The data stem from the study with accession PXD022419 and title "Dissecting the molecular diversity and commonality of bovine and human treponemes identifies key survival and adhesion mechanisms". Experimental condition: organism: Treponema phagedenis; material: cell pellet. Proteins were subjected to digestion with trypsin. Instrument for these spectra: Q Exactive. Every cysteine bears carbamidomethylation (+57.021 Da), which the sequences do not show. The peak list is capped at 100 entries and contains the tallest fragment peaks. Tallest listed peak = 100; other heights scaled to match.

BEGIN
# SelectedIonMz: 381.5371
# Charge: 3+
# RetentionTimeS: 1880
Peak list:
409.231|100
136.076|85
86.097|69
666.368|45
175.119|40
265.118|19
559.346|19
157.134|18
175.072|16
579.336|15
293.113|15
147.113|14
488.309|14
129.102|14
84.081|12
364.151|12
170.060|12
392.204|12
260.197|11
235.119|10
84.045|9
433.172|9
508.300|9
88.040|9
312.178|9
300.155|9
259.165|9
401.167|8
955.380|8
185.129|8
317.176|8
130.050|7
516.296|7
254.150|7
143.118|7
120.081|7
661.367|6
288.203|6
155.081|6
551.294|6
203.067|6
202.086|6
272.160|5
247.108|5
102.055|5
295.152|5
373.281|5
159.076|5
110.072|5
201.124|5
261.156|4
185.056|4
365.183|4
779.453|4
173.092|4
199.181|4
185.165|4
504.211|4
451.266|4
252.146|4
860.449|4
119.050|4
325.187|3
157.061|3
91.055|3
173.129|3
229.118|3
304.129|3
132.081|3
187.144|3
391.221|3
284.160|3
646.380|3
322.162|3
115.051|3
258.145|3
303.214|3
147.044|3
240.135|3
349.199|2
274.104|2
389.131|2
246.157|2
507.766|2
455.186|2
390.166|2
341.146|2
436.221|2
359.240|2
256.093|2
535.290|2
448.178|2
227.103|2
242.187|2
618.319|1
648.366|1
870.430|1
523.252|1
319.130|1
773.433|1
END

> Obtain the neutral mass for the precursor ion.
In daltons, 1141.589, from (m/z − 1.00728) × 3.

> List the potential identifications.
1. YEALSAVPHR [0.99]

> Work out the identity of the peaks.
84.045	imm E-H2O
86.097	imm L/I
102.055	imm E
110.072	imm H
136.076	imm Y
157.134	internal AL-CO
159.076	internal SA
173.129	internal LS-CO
175.119	y1
185.129	internal AL
201.124	internal LS
235.119	internal PH
240.135	internal SAV-H2O
254.150	internal ALS-H2O
258.145	internal SAV
265.118	a2
272.160	internal ALS
293.113	b2
295.152	y2-NH3
312.178	y2
364.151	b3
391.221	y3-H2O
392.204	y3-NH3
409.231	y3
508.300	y4
579.336	y5
666.368	y6
779.453	y7

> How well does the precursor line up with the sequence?
Theoretical m/z = 381.5366, thus error = +1.3 ppm.

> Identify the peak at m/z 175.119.
The peak at m/z 175.119 is the ion y1, which here means the last residue (R), charge 1+.

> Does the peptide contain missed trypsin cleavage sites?
No site was missed.